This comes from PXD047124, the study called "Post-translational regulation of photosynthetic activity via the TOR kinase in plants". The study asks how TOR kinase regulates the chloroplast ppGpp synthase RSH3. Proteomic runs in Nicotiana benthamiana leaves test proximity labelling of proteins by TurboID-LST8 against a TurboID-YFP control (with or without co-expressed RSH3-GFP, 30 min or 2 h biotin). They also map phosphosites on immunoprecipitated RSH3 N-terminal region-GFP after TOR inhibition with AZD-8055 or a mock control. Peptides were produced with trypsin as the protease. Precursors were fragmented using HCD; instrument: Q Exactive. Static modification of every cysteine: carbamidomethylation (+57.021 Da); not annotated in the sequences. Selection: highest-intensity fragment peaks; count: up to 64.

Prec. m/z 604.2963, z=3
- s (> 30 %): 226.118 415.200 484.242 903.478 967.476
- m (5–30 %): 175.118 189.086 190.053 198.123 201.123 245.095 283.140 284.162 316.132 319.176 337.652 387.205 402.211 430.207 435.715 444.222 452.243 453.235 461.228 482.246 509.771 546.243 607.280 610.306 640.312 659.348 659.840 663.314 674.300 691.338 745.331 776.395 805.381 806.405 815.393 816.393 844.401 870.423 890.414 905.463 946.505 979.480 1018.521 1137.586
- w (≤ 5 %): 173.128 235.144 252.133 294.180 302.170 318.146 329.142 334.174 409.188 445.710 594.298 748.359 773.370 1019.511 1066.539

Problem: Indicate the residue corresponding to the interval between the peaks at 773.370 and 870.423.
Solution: The gap equals 97.053 and corresponds to proline (P), which has a residue mass of 97.053.

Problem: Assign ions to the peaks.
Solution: 175.118 = y1 | 283.140 = int. GPQ | 294.180 = int. VPP | 316.132 = int. PM(+15.99)A | 318.146 = int. M(+15.99)AV | 329.142 = y5-NH3^2+ | 337.652 = y5^2+ | 402.211 = a4 | 409.188 = y3 | 415.200 = int. PM(+15.99)AV | 430.207 = b4 | 435.715 = y7^2+ | 452.243 = y8-CH4SO^2+ | 482.246 = y4-CH4SO | 484.242 = y8^2+ | 546.243 = y4 | 610.306 = y5-CH4SO | 640.312 = int. PQPM(+15.99)AV | 674.300 = b6 | 691.338 = y12^2+ | 745.331 = b7 | 773.370 = y6 | 844.401 = b8 | 870.423 = y7 | 903.478 = y8-CH4SO | 967.476 = y8 | 1066.539 = y9

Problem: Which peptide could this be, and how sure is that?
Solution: FGPQPM(+15.99)AVPPVQHM(+15.99)SR
ID confidence: 99%
Alternatives: none

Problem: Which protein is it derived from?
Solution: Uncharacterized protein LOC104244885 (LOC104244885, A0A1U7YIQ8, Nicotiana sylvestris), residues 181 to 196; it is shared, with other genes numbering 2.

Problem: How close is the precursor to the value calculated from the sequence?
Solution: Referenced to the computed m/z of 604.2958, the error is +0.9 ppm.

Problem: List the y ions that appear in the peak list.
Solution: y1, y3, y4, y5, y6, y7, y8, y9 and y12.

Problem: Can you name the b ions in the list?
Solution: b4, b6, b7 and b8.